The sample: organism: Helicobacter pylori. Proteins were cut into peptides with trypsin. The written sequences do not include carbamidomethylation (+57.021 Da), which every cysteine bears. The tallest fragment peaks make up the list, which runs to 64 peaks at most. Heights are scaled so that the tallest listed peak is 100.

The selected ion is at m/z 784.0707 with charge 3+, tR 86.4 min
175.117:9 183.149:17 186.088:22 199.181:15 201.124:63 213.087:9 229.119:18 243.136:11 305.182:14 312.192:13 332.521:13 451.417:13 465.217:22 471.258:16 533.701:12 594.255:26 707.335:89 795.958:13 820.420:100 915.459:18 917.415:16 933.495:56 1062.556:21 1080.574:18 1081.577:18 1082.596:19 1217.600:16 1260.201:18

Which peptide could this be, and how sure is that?
DINKLDFSVANAEIIIECTGK
Probability correct: 0.99
Not ruled out: none found

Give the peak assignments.
- internal AN, 186.088
- a2, 201.124
- b2, 229.119
- internal EI, 243.136
- y3, 305.182
- y4, 465.217
- b4, 471.258
- y5, 594.255
- y6, 707.335
- y7, 820.420
- b8-H2O, 915.459
- b8, 933.495
- y9, 1062.556
- b11, 1217.600

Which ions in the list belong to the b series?
b2, b4, b8 and b11.